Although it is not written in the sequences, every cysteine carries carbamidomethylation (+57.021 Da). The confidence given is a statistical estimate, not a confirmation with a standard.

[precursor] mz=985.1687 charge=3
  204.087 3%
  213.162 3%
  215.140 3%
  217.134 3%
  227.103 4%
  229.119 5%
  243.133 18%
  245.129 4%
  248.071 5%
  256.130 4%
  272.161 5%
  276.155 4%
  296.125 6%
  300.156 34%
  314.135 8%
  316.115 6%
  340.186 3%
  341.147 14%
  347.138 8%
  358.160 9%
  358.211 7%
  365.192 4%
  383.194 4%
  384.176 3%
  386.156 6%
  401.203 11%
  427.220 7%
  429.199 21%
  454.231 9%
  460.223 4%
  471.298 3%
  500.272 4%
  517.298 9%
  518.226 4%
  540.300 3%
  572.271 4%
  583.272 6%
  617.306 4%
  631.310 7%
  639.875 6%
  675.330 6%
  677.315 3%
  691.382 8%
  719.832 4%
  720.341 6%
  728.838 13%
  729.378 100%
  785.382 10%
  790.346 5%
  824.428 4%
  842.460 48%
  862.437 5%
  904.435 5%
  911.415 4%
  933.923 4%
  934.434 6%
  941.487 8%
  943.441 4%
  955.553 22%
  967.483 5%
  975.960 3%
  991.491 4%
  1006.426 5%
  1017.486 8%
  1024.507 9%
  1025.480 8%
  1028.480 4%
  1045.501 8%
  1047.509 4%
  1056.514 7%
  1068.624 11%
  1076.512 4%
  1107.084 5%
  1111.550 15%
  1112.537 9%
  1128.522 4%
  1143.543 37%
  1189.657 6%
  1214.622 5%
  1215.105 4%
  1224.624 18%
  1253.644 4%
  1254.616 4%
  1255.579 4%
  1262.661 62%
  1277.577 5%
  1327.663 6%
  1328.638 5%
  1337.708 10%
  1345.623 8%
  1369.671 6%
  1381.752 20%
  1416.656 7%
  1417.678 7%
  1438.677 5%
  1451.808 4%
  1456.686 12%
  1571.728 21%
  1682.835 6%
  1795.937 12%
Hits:
1. ADLEPESFRPNLSDPSELLLPDQIEK via the M+1 peak [40%]
2. other [60%]
Peak labels: internal LE-CO at 215.140; internal EP at 227.103; internal DL at 229.119; internal LE at 243.133; a3 at 272.161; y2 at 276.155; internal PES-H2O at 296.125; b3 at 300.156; internal PES at 314.135; internal LEP at 340.186; internal PDQ at 341.147; internal DLE at 358.160; y6++ at 365.192; a4 at 401.203; internal PSEL at 427.220; b4 at 429.199; internal LPDQ at 454.231; y4-NH3 at 500.272; y4 at 517.298; internal PSELL at 540.300; internal PDQIE at 583.272; internal PESFR at 617.306; y12++ at 691.382; b13-NH3++ at 720.341; y6 at 729.378; y7 at 842.460; b17-H2O++ at 933.923; b17-NH3++ at 934.434; y8 at 955.553; b9-NH3 at 1028.480; b9 at 1045.501; b19-NH3++ at 1047.509; y9 at 1068.624; y22-H2O++ at 1253.644; y22++ at 1262.661; b12 at 1369.671; y12 at 1381.752; b13-H2O at 1438.677; b13 at 1456.686; b14 at 1571.728

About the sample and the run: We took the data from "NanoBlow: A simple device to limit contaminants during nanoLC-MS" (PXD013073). The sample under study is from Mus musculus. The protein sample was treated with trypsin for digestion. Mass spectrometer Q Exactive, fragmentation HCD.